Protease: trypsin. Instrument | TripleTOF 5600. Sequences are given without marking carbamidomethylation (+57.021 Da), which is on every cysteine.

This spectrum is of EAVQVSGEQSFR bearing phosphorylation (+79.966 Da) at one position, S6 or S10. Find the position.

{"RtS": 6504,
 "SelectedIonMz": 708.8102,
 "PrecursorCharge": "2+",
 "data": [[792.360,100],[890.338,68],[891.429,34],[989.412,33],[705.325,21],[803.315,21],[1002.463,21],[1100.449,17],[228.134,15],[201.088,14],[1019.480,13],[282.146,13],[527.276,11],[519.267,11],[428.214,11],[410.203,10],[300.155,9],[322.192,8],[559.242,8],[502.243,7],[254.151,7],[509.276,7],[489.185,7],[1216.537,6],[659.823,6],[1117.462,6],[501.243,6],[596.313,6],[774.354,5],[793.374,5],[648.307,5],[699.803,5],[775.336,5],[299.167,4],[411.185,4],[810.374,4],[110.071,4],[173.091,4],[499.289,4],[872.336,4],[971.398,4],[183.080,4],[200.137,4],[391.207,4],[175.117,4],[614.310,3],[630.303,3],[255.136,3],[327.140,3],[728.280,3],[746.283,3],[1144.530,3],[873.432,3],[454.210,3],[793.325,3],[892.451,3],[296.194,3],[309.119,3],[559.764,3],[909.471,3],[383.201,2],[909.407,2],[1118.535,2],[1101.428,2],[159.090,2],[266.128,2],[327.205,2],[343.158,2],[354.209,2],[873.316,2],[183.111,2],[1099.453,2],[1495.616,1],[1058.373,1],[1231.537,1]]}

The site of modification is S10; the peptide is EAVQVSGEQS[+79.9663]FR. y3 at 489.185, b6 at 614.310 and y6 at 803.315 can be explained by S10 but not by S6.

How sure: 0.99
Peaks accounted for: 175.117: y1, 322.192: y2, 489.185: y3, 746.283: y5, 803.315: y6, 890.338: y7, 989.412: y8, 1117.462: y9, 559.242: y9(2+), 1216.537: y10, 201.088: b2, 300.155: b3, 428.214: b4, 527.276: b5, 614.310: b6, 391.207: y3-98, 519.267: y4-98, 648.307: y5-98, 728.280: y5-18, 705.325: y6-98, 792.360: y7-98, 872.336: y7-18, 873.316: y7-17, 891.429: y8-98, 971.398: y8-18, 1019.480: y9-98, 1099.453: y9-18, 1100.449: y9-17, 183.080: b2-18, 282.146: b3-18, 410.203: b4-18, 411.185: b4-17, 509.276: b5-18, 596.313: b6-18, 1144.530: b11-98, 173.091: a2, 499.289: a5, 659.823: prec-98(2+), 699.803: prec-18(2+), 200.137: int(VQ-28), 228.134: int(VQ)